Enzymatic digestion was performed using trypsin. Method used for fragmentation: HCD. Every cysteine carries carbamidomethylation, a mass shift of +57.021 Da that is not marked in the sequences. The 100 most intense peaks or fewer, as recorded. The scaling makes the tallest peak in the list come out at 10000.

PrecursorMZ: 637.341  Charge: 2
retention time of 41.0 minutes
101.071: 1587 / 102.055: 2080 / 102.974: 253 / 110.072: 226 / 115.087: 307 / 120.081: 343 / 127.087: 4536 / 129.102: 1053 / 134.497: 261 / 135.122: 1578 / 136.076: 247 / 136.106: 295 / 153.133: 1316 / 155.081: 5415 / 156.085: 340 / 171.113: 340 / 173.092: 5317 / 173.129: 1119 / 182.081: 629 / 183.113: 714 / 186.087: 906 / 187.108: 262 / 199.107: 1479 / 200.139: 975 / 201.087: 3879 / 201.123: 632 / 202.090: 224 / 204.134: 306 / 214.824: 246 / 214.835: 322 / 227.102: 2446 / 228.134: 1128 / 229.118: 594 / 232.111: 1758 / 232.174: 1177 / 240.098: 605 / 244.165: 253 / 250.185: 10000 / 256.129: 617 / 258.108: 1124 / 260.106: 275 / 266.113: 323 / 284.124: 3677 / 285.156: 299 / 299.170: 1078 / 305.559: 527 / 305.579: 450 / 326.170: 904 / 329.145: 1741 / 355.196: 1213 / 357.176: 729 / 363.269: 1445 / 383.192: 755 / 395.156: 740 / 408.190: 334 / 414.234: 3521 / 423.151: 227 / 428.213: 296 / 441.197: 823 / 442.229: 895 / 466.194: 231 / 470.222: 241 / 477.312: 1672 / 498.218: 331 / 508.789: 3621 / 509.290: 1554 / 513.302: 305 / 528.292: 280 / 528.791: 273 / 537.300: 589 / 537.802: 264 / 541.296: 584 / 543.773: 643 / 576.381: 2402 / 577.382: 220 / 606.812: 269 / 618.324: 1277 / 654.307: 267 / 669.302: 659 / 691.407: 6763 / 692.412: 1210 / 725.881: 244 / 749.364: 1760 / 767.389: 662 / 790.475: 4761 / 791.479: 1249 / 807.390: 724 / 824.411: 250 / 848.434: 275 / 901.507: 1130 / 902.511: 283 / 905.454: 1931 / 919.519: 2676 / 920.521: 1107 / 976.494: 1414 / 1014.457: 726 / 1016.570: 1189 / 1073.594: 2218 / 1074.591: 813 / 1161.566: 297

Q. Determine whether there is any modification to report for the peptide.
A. Yes. Reportable: a heavy SILAC label on K12.

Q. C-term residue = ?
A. It is lysine (K).

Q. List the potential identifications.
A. AEGPEVDVNLPK(+6) (99%)

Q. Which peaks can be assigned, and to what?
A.
- 102.055: E immonium
- 127.087: internal-GP-CO
- 135.122: y1-H2O+
- 136.106: y1-NH3+
- 153.133: y1+
- 155.081: internal-GP
- 156.085: internal-GP iso1
- 173.092: a2+
- 199.107: internal-PE-CO
- 200.139: internal-NL-CO
- 201.087: b2+
- 201.123: internal-EV-CO
- 202.090: b2+ iso1
- 227.102: internal-PE
- 228.134: internal-NL
- 229.118: internal-EV
- 232.174: y2-H2O+
- 240.098: b3-H2O+
- 250.185: y2+
- 258.108: b3+
- 266.113: internal-EGP-H2O
- 284.124: internal-EGP
- 326.170: internal-PEV
- 329.145: internal-DVN
- 363.269: y3+
- 383.192: internal-GPEV
- 428.213: internal-VDVN
- 441.197: internal-PEVD
- 442.229: internal-DVNL
- 466.194: b5-H2O+
- 477.312: y4+
- 508.789: y9++
- 509.290: y9++ iso1
- 528.292: y10-H2O++
- 528.791: y10-H2O++ iso1
- 537.300: y10++
- 537.802: y10++ iso1
- 576.381: y5+
- 577.382: y5+ iso1
- 654.307: internal-PEVDVN
- 691.407: y6+
- 692.412: y6+ iso1
- 790.475: y7+
- 791.479: y7+ iso1
- 901.507: y8-H2O+
- 902.511: y8-H2O+ iso1
- 919.519: y8+
- 920.521: y8+ iso1
- 1016.570: y9+
- 1073.594: y10+
- 1074.591: y10+ iso1

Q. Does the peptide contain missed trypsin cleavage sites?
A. No missed sites.

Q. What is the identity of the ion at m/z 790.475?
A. m/z 790.475 corresponds to y7+, i.e. the last 7 residues (VDVNLPK), charge 1+.

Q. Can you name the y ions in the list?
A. y1, y2, y3, y4, y5, y6, y7, y8, y9 and y10.

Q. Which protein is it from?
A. AHNAK nucleoprotein (Ahnak, E9Q616), residues 763 to 774.